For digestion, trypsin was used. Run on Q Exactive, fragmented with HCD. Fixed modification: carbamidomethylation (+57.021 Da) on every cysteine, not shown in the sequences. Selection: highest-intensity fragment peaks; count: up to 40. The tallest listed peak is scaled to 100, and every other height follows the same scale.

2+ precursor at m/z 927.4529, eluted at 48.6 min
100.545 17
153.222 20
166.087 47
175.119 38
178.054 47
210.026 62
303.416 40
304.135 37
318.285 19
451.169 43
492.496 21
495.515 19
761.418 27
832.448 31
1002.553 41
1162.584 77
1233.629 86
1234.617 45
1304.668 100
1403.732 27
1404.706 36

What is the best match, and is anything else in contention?
VM(+15.99)GM(+15.99)VAACGLASTVLADR - 0.99

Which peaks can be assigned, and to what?
* 1304.668 = y13
* 1233.629 = y12
* 1162.584 = y11
* 451.169 = b4
* 1002.553 = y10
* 175.119 = y1
* 304.135 = b3
* 832.448 = y8
* 761.418 = y7
* 1403.732 = y14

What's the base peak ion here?
That's y13 at m/z 1304.668, in other words the last 13 residues (AACGLASTVLADR), charge 1+.

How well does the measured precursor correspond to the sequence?
Expected m/z 927.4495; deviation +3.6 ppm.

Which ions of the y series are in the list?
y1, y7, y8, y10, y11, y12, y13 and y14.

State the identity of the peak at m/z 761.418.
m/z 761.418 is y7: the last 7 residues (STVLADR), charge 1+.